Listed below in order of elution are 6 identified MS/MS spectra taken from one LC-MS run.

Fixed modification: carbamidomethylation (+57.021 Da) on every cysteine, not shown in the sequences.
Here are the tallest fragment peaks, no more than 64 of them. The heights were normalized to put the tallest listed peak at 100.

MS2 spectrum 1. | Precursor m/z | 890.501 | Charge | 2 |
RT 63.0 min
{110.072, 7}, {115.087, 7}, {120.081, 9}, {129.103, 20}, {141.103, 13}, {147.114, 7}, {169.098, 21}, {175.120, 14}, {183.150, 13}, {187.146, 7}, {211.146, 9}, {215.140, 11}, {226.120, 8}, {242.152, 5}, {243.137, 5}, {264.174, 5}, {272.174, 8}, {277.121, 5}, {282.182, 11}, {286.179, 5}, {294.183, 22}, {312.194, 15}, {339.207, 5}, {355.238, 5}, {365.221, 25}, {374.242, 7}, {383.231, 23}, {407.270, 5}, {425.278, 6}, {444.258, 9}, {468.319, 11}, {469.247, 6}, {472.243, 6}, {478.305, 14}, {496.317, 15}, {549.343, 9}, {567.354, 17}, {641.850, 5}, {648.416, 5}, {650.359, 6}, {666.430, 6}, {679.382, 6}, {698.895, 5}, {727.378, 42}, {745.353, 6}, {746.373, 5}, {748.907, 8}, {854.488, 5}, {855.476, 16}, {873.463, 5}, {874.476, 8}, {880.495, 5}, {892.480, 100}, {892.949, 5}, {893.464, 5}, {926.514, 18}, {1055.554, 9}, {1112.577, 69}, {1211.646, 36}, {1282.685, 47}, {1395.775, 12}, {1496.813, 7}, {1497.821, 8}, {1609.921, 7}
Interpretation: APLTIAVGEAKPGETAPR picked at isotope +2 [confident]
Stretches of unproven order: A1-P2, P12-E14, T15-A16
Peak labels:
1112.577  y11
1282.685  y13
727.378  y7
1211.646  y12
365.221  b4-18
383.231  b4
294.183  int(PLT-18)
169.098  b2
926.514  y9
567.354  b6
855.476  y8
496.317  b5
312.194  int(PLT)
478.305  b5-18
175.120  y1
141.103  a2
183.150  int(PL-28)
1395.775  y14
468.319  a5
282.182  b3
215.140  int(LT)
211.146  int(PL)
1055.554  y10
444.258  y4
549.343  b6-18
748.907  y15^2
272.174  y2
1497.821  y15 iso1
187.146  int(LT-28)
1496.813  y15
425.278  int(PLTI)
641.850  y13^2
264.174  b3-18
286.179  int(TIA)
880.495  precursor-18^2
355.238  a4
648.416  b7-18

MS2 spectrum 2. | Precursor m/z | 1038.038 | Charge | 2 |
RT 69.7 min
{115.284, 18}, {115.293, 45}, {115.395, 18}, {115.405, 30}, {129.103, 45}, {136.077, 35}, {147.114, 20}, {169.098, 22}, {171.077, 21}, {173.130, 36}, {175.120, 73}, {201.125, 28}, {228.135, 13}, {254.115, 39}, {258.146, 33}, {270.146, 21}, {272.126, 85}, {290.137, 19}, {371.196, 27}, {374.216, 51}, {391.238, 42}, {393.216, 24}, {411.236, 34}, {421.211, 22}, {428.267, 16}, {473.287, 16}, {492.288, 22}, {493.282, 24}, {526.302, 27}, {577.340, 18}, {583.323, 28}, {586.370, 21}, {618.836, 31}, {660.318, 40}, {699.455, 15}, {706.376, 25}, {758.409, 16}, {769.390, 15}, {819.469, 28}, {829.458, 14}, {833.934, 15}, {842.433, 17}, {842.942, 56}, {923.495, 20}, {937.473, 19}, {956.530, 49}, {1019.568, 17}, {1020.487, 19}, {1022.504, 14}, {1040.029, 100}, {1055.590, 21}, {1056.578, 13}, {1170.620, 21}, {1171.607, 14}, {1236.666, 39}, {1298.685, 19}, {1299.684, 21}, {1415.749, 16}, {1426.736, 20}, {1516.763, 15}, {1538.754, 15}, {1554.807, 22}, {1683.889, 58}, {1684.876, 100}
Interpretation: SIGYVQQQDVHLETTTVR picked at isotope +1 [confident]
Stretches of unproven order: S1-I2, T14-V17
Peak labels:
175.120  y1
956.530  y8
173.130  a2
136.077  imm. Y
258.146  b3
819.469  y7
201.125  b2
706.376  y6
393.216  a4
421.211  b4
1554.807  y13
1170.620  y10
1299.684  y11 iso1
1055.590  y9
1426.736  y12
1298.685  y11
937.473  y16^2
577.340  y5
769.390  y13-17^2

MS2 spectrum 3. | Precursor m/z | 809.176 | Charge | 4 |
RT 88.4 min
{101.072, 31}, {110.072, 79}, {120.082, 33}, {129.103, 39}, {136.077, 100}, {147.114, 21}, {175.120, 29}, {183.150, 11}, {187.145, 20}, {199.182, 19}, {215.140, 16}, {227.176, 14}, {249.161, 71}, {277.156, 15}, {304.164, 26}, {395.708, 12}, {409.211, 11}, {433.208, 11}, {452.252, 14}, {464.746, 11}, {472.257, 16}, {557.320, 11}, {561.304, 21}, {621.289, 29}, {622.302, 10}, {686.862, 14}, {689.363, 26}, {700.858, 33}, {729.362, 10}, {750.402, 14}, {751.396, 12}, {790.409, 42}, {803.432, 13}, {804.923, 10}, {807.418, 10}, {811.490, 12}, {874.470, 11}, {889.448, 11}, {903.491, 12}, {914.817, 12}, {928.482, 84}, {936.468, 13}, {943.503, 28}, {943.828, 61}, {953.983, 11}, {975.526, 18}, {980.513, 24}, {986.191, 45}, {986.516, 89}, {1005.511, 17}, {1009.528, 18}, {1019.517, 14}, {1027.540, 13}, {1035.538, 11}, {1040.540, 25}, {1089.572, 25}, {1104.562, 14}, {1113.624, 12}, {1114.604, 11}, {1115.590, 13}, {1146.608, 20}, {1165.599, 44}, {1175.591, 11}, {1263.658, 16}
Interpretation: LYQSIERDPILQTRPEQFDITQKEER picked at isotope +1 [confident]
Stretches of unproven order: S4-D8, P9-I10, L11-Q17, F18-D19
Peak labels:
136.077  imm. Y
249.161  a2
986.191  y24^3
1165.599  y9
790.409  y6
120.082  imm. F
101.072  imm. Q
175.120  y1
943.503  y23^3
689.363  y5
304.164  y2
1040.540  y25^3
561.304  y4
1009.528  y16^2
1005.511  b8
1263.658  b21-18^2
277.156  b2
452.252  y7^2
395.708  y6^2
903.491  y7
1114.604  y18^2
433.208  y3

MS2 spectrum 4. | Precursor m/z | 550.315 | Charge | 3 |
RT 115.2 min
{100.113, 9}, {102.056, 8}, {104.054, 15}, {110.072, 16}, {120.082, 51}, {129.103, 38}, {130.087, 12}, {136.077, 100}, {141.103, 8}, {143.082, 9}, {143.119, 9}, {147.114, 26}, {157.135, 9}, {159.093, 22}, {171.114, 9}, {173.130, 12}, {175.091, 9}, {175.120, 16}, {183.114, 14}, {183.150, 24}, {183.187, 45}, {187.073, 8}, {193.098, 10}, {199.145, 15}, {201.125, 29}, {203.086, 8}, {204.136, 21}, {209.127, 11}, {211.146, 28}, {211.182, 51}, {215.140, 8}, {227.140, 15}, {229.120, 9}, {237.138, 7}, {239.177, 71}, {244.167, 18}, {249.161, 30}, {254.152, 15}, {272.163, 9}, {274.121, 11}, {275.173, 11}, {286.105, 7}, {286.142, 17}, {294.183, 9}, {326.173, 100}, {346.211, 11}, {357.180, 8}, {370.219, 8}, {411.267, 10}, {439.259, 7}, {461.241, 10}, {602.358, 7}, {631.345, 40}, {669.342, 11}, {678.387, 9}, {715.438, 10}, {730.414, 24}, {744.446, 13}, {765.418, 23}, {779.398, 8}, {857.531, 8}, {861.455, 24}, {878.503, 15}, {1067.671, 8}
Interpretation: YIDSTPLLSWVKPK picked at isotope +2 [probable]
Stretches of unproven order: Y1-T5, P6-L7, S9-K12
Peak labels:
136.077  imm. Y
129.103  y1-18
249.161  a2
147.114  y1
159.093  imm. W
244.167  y2
286.142  int(STP)
227.140  y2-17
744.446  y6
130.087  y1-17
1067.671  y9
857.531  y7

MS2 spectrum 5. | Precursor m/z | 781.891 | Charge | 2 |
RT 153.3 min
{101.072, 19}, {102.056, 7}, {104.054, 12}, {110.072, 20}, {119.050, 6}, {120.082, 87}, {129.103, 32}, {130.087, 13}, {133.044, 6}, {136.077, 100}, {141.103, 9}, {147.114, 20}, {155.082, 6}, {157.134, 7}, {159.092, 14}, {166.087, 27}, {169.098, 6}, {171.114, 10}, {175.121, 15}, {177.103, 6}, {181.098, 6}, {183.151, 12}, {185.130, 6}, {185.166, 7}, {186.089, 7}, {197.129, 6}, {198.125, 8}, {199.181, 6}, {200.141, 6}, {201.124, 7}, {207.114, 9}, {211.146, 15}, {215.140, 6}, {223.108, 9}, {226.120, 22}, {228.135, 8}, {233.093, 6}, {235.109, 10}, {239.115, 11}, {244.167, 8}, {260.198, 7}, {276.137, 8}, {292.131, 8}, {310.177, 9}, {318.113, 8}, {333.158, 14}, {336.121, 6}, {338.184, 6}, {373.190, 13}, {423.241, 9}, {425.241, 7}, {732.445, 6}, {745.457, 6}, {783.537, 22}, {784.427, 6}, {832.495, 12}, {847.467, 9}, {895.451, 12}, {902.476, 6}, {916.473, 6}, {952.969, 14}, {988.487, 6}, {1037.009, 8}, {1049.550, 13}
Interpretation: KFFPLVDMAYQGF [probable]
Termini: one end was not made by the enzyme
Stretches of unproven order: K1-F3, P4-V6, M8-A9, Y10-Q11
Peak labels:
136.077  imm. Y
120.082  imm. F
166.087  y1
101.072  imm. Q
333.158  y3-18
1049.550  b9
104.054  imm. M
847.467  b7
223.108  y2
423.241  b3
318.113  int(DMA)
425.241  int(PLVD)
732.445  b6

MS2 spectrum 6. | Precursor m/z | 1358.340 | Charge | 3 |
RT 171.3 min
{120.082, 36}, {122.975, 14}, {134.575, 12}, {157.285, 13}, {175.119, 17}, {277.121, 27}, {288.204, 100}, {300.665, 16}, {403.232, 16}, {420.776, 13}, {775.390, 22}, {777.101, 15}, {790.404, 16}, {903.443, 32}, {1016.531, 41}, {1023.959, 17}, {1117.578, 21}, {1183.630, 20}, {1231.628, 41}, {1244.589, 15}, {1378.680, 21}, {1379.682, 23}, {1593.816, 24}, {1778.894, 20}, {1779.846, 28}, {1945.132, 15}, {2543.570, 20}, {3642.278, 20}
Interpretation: FEAPECLFQPHLVDVEQPGVGETLFNTIQSADVDIR picked at isotope +2 [probable]
Stretches of unproven order: F1-E2, A3-V20, G21-L24, S30-V33
Peak labels:
288.204  y2
1016.531  y9
1231.628  y11
120.082  imm. F
903.443  y8
277.121  b2
1379.682  y12 iso1
775.390  y7
1117.578  y10
1378.680  y12
1778.894  y16
175.119  y1
403.232  y3

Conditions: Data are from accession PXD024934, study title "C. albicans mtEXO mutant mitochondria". The biological material was derived from Candida albicans. Sample conditions: material: isolated mitochondria; extract: FASP trypsin digest. Proteins were proteolysed with trypsin. The peptide ions were fragmented by HCD; the mass spectrometer was LTQ Orbitrap Elite.